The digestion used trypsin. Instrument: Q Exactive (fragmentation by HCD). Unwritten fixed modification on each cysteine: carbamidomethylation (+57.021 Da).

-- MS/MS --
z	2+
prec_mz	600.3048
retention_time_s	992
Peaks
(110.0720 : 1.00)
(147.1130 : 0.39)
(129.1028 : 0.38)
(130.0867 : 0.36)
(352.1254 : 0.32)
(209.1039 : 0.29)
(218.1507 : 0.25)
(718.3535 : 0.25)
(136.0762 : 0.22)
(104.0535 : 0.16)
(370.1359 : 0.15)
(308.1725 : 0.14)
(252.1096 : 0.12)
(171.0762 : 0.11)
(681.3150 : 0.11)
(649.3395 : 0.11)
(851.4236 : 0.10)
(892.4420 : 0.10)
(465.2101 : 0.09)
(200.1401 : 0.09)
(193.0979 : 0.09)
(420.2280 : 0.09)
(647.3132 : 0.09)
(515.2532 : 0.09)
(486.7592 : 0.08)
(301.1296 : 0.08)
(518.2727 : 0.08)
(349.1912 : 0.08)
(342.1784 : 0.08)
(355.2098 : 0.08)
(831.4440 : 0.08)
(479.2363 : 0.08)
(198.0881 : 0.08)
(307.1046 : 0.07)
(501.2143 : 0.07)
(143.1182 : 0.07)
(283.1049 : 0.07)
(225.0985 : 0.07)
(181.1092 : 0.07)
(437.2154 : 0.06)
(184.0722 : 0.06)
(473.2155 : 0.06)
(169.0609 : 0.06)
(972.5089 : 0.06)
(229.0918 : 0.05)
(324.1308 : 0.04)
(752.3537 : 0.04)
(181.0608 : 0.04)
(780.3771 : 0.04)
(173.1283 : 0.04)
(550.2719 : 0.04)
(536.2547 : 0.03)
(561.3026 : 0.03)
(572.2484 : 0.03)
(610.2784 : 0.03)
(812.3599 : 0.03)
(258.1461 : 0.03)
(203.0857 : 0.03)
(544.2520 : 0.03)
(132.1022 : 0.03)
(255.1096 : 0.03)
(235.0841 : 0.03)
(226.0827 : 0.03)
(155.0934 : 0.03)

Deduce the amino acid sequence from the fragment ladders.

Converting the precursor at m/z 600.3048 (2+) to neutral mass gives 1198.595 Da.

The y series is read from the C-terminus and starts from water plus a proton (19.018):
y1 147.1130: +128.0952 = K
y2 218.1507: +71.0377 = A
y3 349.1912: +131.0405 = M
y4 420.2280: +71.0368 = A
y(n) 892.4420: +472.2140 = an unresolved gap
From the last y ion to the whole peptide (MH+): 307.16 = an unresolved gap

b ladder, read from the N-terminal end, beginning with a proton (1.007):
b(n) 308.1725: +307.1652 = an unresolved gap
b(n) 536.2547: +228.0822 = possibly M + P, or N + N (order not shown)
b(n) 649.3395: +113.0848 = L/I
b(n) 780.3771: +131.0376 = M
b(n) 851.4236: +71.0465 = A
What remains between the final b ion and the whole peptide (MH+, less water)? 330.17 = an unresolved gap

What the steps support is <307.1652><228.0822>LMAMAK; they leave the rest open. L = Leu or Ile.

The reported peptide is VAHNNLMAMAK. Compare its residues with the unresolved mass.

Gap 307.1652 -> VAH (307.164)
Gap 228.0822 -> NN (228.086)
Total: 1198.595 Da calculated, 1198.595 Da from the precursor.

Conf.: firm
Fragment annotation: {"y1 +K": 147.1130, "y2 +A": 218.1507, "y3 +M": 349.1912, "y4 +A": 420.2280, "y8": 892.4420, "y9(2+) +H": 515.2532, "b3 +VAH": 308.1725, "b5 +NN": 536.2547, "b6 +L": 649.3395, "b7 +M": 780.3771, "b8 +A": 851.4236, "y1-H2O": 129.1028, "y1-NH3": 130.0867, "y2-H2O": 200.1401, "a2": 143.1182, "int. AH-CO": 181.1092, "int. MA": 203.0857, "int. AH": 209.1039, "int. NN": 229.0918, "int. HN": 252.1096, "int. NNL": 342.1784, "int. NNLM": 473.2155, "int. HNNL": 479.2363, "immonium M": 104.0535, "immonium H": 110.0720}